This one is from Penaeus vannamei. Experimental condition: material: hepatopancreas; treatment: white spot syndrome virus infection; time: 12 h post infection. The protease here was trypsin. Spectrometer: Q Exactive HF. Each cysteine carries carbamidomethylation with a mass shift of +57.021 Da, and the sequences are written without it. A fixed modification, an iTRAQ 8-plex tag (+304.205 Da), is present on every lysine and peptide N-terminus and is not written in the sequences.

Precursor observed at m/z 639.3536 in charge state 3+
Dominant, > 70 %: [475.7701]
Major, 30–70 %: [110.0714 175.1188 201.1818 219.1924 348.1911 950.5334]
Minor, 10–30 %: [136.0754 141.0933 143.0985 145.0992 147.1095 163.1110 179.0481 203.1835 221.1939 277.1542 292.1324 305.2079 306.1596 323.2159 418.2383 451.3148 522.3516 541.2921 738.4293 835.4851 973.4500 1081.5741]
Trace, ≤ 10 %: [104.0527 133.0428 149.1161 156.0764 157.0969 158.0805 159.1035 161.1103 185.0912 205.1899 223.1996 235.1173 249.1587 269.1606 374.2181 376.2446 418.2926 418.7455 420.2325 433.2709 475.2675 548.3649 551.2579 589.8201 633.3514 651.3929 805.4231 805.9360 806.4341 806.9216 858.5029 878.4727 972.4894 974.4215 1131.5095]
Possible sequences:
1. RQVFDMPSEAK (99%)
Modifications: only the fixed ones
Measured neutral mass: 1915.039 Da
Cleavage: one end was not made by the enzyme
Matched peaks:
mz,ion
104.0527,imm. M
418.2383,y5^2
451.3148,y1
475.7701,b5^2
522.3516,y2
541.2921,b6^2
589.8201,b7^2
633.3514,precursor-18^3
651.3929,y3
738.4293,y4
835.4851,y5
950.5334,b5
1081.5741,b6